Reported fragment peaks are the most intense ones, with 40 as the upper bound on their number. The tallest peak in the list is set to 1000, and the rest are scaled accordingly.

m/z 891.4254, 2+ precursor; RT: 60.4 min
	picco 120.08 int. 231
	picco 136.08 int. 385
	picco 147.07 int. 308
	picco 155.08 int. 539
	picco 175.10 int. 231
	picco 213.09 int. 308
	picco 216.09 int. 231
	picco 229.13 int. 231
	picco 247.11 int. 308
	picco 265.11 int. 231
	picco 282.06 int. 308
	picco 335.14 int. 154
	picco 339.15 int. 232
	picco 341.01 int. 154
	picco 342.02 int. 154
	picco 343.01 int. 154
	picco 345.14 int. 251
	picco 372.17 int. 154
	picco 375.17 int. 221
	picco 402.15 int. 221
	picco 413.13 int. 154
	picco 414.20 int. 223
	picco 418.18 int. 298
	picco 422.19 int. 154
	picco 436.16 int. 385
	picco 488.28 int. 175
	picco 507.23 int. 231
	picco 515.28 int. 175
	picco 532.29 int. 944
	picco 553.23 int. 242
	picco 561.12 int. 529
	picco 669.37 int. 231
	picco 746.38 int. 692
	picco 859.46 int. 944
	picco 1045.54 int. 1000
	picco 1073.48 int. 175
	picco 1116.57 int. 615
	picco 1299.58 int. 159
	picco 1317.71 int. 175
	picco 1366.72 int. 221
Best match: ATEYSNAWLVDTNAAR (confidence 90%)
Elemental formula: C77H116N22O27; Monoisotopic mass: 1780.8380 Da; Mass error: -1.0 ppm; Share of listed intensity explained: 36%; Bonds covered: 4 of 15; From protein: Cmt2 (cmt2, Q8NLR1); Order not shown by the fragments: A1-N6, V10-R16
Matched peaks:
136.08	imm. Y
155.08	b2-H2O
229.13	y2-NH3
372.17	int. NAW
746.38	y7
859.46	y8
1045.54	y9
1116.57	y10

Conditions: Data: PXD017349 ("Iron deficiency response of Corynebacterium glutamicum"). Sample: Corynebacterium glutamicum ATCC 13032. Recorded for this sample: strain: ATCC 13032; genotype: wild type; material: cells; medium: glucose minimal medium; time: late exponential phase; treatment: regular iron; dose: 36 µM iron. Cleaved with trypsin. The mass spectrometer was TripleTOF 6600.